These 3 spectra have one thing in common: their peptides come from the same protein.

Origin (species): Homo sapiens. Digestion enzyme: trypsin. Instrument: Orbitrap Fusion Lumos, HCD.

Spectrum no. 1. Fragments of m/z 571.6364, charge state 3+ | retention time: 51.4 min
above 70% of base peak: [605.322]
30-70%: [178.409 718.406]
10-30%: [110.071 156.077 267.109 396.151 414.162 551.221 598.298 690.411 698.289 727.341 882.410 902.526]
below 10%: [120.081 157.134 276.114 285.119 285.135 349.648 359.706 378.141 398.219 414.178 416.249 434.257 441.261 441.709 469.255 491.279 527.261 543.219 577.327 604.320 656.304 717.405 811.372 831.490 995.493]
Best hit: (tmtpro)-EGNLIAIFHEEH
P(correct): 99%
Could also be: n/a
Peak labels: 110.07 (Imm-H) | 120.08 (Imm-F) | 156.08 (y1) | 267.11 (y2-H2O) | 276.11 (y4^2) | 285.12 (y2) | 285.14 (internal FH) | 349.65 (y5^2) | 396.15 (y3-H2O) | 398.22 (internal IFH) | 414.16 (y3) | 414.18 (internal FHE) | 434.26 (b1) | 441.71 (y7^2) | 469.26 (internal AIFH) | 491.28 (b2) | 527.26 (internal IFHE) | 543.22 (internal FHEE) | 551.22 (y4) | 577.33 (a3) | 605.32 (b3) | 690.41 (a4) | 698.29 (y5) | 718.41 (b4) | 811.37 (y6) | 831.49 (b5) | 882.41 (y7) | 902.53 (b6) | 995.49 (y8)

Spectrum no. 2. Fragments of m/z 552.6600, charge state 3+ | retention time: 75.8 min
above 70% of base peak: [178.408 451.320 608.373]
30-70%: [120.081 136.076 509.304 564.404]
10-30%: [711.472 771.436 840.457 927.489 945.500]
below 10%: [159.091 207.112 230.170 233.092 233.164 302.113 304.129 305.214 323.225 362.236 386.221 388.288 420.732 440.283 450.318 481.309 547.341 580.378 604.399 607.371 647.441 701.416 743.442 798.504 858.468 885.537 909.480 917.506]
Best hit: (tmtpro)-GFVYSSFLK(tmtpro)
P(correct): 99%
Could also be: n/a
Peak labels: 120.08 (Imm-F) | 136.08 (Imm-Y) | 305.21 (whole tag) | 362.24 (b1) | 451.32 (y1) | 481.31 (a2) | 509.30 (b2) | 564.40 (y2) | 580.38 (a3) | 608.37 (b3) | 711.47 (y3) | 743.44 (a4) | 771.44 (b4) | 798.50 (y4) | 840.46 (b5-H2O) | 858.47 (b5) | 885.54 (y5) | 917.51 (a6) | 927.49 (b6-H2O) | 945.50 (b6)

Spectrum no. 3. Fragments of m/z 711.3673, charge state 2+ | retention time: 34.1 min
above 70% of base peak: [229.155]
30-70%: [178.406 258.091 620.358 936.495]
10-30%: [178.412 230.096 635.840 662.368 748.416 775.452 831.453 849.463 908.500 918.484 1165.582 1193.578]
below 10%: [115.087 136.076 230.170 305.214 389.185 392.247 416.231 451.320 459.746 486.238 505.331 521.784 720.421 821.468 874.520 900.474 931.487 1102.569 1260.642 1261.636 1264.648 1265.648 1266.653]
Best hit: (tmtpro)-SLDQTSPC(cam)PL
P(correct): 99%
Could also be: n/a
Peak labels: 229.16 (y2) | 230.10 (internal PC(cam)-CO) | 258.09 (internal PC(cam)) | 305.21 (whole tag) | 389.19 (y3) | 392.25 (b1) | 486.24 (y4) | 505.33 (b2) | 620.36 (b3) | 720.42 (a4) | 748.42 (b4) | 821.47 (a5) | 831.45 (b5-H2O) | 849.46 (b5) | 908.50 (a6) | 918.48 (b6-H2O) | 936.50 (b6) | 1165.58 (a8) | 1193.58 (b8)

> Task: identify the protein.
Dynamin-binding protein (DNMBP, Q6XZF7).